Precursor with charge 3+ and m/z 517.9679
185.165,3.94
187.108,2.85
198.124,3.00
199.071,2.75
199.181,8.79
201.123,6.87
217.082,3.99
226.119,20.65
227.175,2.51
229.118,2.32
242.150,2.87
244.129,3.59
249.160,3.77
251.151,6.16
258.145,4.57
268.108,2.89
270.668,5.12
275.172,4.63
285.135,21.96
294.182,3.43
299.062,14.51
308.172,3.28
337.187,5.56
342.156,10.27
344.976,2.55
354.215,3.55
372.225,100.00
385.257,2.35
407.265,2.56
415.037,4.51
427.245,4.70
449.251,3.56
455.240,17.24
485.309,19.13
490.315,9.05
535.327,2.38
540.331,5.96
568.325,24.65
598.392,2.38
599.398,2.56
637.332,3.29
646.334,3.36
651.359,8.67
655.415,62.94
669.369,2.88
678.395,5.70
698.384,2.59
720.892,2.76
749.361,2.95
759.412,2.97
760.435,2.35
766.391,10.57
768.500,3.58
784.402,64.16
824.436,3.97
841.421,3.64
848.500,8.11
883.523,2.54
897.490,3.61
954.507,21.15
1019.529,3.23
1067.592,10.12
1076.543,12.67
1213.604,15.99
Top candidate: FHGLITDIGLIPQK [0.99]
Mass error: -0.1 ppm
Share of listed intensity explained: 75%
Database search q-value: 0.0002
From protein: Protein CFT1 (CFT1, Q06632)
Position in protein: 56-69
Species: Saccharomyces cerevisiae
Stretches of unproven order: F1-H2, Q13-K14
Peak identities: 198.124: internal PQ-CO | 199.071: internal TD-H2O | 199.181: internal LI-CO | 201.123: internal DI-CO | 217.082: internal TD | 226.119: internal PQ | 227.175: internal LI | 229.118: internal DI | 258.145: y2-NH3 | 275.172: y2 | 285.135: b2 | 308.172: internal HGL | 342.156: b3 | 354.215: y3-H2O | 372.225: y3 | 427.245: a4 | 455.240: b4 | 485.309: y4 | 540.331: y10-H2O++ | 568.325: b5 | 598.392: y5 | 651.359: b6-H2O | 655.415: y6 | 669.369: b6 | 766.391: b7-H2O | 768.500: y7 | 784.402: b7 | 883.523: y8 | 897.490: b8 | 954.507: b9 | 1067.592: b10

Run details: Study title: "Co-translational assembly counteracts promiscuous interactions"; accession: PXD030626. The analysed material came from Saccharomyces cerevisiae. Experimental condition: material: affinity pull-down eluate. Proteolytic enzyme: trypsin. MS instrument: Orbitrap Fusion Lumos. These are deconvoluted peaks, so an ion of higher charge, the precursor included, can appear at its 1+ m/z.